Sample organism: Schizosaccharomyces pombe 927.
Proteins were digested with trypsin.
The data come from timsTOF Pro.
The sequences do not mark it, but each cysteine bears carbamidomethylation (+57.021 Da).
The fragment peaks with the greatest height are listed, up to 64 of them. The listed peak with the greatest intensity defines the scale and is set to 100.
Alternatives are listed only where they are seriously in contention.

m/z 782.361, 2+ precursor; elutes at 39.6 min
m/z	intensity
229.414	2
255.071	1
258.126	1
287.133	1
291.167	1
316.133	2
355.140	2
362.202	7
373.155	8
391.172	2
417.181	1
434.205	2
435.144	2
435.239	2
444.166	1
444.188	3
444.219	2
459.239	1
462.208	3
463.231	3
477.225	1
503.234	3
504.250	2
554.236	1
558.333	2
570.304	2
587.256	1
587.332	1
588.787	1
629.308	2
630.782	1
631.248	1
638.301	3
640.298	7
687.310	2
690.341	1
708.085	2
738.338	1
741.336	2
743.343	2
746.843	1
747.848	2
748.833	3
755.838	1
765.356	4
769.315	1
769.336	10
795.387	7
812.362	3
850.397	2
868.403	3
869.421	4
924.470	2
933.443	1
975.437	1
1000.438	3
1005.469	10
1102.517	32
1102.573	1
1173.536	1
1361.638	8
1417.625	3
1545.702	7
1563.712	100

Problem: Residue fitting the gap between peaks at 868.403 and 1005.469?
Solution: The residue mass of histidine (H) is 137.059, which matches the gap of 137.066.

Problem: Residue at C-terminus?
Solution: The residue is lysine (K).

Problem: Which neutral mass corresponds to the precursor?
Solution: First m/z − 1.00728, then × 2: 1562.707 Da.

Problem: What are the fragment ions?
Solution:
291.167: y3+ +GSK
362.202: y4+ +A
477.225: y5+ +D
640.298: y6+ +Y
769.336: y7+ +E
868.403: y8+ +V
1005.469: y9+ +H
503.234: y9++
1102.517: y10+ +P
1173.536: y11+ +A
1361.638: y13+ +ST
746.843: y14++ +M
391.172: b4+
462.208: b5+ +A
795.387: b8+ +PHV
1417.625: b14+
850.397: y8-H2O+
738.338: y14-NH3++
373.155: b4-H2O+
444.188: b5-H2O+
434.205: a5+
1563.712: parent+
463.231: internal PHVE

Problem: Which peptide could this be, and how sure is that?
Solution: AMSTAPHVEYDAGSK 99%